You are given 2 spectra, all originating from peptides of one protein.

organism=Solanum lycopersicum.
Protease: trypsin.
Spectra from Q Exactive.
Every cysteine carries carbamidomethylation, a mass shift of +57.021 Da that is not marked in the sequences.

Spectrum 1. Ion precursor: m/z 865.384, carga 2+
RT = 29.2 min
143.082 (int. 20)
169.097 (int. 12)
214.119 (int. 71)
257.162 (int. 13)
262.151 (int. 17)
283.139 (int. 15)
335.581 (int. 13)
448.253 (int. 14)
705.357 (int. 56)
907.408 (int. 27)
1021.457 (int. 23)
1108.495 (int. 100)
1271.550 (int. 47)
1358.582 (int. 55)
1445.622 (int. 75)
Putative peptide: AAAASSYSNSDGAESVSR
Reliability: firm, 99%
Close rivals: none
Identified fragments:
262.151  y2
448.253  y4
705.357  y7
907.408  y9
1021.457  y10
1108.495  y11
1271.550  y12
1358.582  y13
1445.622  y14
143.082  b2
214.119  b3

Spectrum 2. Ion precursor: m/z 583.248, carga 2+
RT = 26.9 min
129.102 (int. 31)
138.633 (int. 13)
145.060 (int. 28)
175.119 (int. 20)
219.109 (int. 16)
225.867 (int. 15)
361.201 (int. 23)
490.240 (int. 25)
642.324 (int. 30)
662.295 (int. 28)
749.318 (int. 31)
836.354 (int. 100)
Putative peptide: SGGQSSGDEWR
Reliability: firm, 99%
Close rivals: none
Identified fragments:
175.119  y1
361.201  y2
490.240  y3
662.295  y5
749.318  y6
836.354  y7
145.060  b2

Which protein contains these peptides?
Chloride channel protein (A0A3Q7EPM6).